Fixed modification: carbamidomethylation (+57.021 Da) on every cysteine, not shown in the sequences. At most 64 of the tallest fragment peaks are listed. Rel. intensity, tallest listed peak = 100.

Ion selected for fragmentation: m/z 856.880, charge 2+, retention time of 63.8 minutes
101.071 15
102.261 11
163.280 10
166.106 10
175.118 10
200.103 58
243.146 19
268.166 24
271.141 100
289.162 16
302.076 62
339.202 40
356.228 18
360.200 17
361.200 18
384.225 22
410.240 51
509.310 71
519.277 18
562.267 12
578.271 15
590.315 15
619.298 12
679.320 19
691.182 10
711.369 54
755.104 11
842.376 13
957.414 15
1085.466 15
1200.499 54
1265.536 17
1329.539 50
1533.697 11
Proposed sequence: GAAALEDQDYTAM(+15.99)AGGR (high, 99%)
Mods: oxidation on M13 | Calculated mass: 1711.7472 Da | Observed mass: 1711.745 Da | Order not fixed by the main ion series: G1-A3, A12-M13
Matched peaks:
  175.118 y1
  289.162 y3
  360.200 y4
  578.271 y6
  679.320 y7
  842.376 y8
  957.414 y9
  1085.466 y10
  1200.499 y11
  1329.539 y12
  200.103 b3
  271.141 b4
  384.225 b5
  1265.536 y12-64
  101.071 a2
  243.146 a4
  356.228 a5

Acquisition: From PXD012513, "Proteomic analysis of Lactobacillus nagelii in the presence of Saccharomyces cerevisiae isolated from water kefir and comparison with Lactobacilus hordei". The sample: organism: Liquorilactobacillus hordei; strain: TMW 1.1822; material: whole culture cells; treatment: none (single culture); time: 10 hour; medium: water kefir medium. The protease here was trypsin. Acquisition: HCD on Q Exactive HF.